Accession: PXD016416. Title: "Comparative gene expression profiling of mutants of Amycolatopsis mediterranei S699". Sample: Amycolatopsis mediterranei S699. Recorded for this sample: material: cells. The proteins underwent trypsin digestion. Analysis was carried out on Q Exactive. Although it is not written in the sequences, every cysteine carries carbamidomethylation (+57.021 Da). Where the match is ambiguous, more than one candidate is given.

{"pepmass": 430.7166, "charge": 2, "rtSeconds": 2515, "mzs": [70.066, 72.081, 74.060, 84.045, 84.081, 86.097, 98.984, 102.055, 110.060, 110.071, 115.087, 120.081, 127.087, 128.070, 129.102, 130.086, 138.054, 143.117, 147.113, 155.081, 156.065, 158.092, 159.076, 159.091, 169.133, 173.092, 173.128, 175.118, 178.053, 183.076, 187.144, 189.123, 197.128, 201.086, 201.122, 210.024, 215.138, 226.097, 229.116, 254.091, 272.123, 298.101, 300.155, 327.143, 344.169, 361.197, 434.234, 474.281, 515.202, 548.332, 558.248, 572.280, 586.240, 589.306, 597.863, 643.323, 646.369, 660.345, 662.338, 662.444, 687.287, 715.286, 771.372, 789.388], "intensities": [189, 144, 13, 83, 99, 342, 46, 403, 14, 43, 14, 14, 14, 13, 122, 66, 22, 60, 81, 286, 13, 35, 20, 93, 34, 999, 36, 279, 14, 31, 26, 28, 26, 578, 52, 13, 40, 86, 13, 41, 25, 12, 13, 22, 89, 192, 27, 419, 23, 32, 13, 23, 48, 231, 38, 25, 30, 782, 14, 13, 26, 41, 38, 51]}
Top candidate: AEADLWR - 0.99
Modified residues: none; Molecular formula: C38H57N11O12; Intensity explained: 71%; Cleavages seen: 6 of 6; Source protein: Uncharacterized protein (RAM_00120, A0A9R0U4C7); Residues: 26-32; Observed mass: 859.419 Da
Interpreted peaks: a2 at 173.092; y5 at 660.345; b2 at 201.086; y3 at 474.281; imm. E at 102.055; imm. L/I at 86.097; y1 at 175.118; y4 at 589.306; y2 at 361.197; imm. W at 159.091; y2-NH3 at 344.169; imm. E-H2O at 84.045; int. DL-CO at 201.122; y6 at 789.388; y6-H2O at 771.372; y1-NH3 at 158.092; b2-H2O at 183.076; y5-NH3 at 643.323; b3 at 272.123; y4-NH3 at 572.280; int. DL at 229.116; int. ADL at 300.155